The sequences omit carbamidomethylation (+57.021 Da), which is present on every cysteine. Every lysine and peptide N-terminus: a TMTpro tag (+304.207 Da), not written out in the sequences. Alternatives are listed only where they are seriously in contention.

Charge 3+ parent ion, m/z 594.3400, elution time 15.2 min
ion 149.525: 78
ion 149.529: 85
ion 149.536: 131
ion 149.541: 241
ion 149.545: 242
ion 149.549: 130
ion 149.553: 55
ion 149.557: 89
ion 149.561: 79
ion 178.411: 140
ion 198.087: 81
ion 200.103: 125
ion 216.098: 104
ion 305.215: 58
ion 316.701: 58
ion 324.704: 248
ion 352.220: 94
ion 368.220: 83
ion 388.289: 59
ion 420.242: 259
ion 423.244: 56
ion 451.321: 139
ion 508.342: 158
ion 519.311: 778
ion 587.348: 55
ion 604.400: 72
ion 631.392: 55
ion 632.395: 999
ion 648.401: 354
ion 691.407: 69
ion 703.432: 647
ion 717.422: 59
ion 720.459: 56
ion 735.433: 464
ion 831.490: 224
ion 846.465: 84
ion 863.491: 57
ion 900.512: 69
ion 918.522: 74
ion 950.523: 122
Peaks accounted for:
y1 +K 451.321
y2 +G 508.342
y4 +GT[Dehydrated] 648.401
y4 2+ 324.704
y5 +S 735.433
y5 2+ 368.220
y6 +Q 863.491
y7 +S 950.523
b1 +D 420.242
b2 +V 519.311
b3 +I 632.395
b4 +A 703.432
b5 +Q 831.490
b6 +S 918.522
y5-H2O 717.422
y6-NH3 846.465
y6-H2O 2+ 423.244
b6-H2O 900.512
a3 604.400
internal-GT[Dehydrated]G 198.087
internal-AQ 200.103
internal-QS 216.098
whole tag 305.215
Peptide candidates:
* DVIAQSQSGT[Dehydrated]GK - 0.85
Mass error: +0.3 ppm
Explained intensity: 76%
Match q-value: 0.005

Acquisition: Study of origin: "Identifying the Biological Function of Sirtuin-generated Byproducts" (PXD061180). Taxonomy: Homo sapiens. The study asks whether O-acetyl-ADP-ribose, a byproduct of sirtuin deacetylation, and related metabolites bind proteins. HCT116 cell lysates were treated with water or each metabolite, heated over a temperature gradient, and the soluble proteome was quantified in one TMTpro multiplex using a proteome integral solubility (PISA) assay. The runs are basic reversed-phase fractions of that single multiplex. The sample: strain: HCT116; material: cell lysate; extract: soluble fraction after 48-58 °C heat gradient; multiplexed treatments: water control, O-acetyl-ADP-ribose, ADP-ribose, nicotinamide, NAD, AMP (1 mM each). Proteins were cut into peptides with trypsin. The fragmentation method was HCD, and the measurements were made on Orbitrap Fusion Lumos.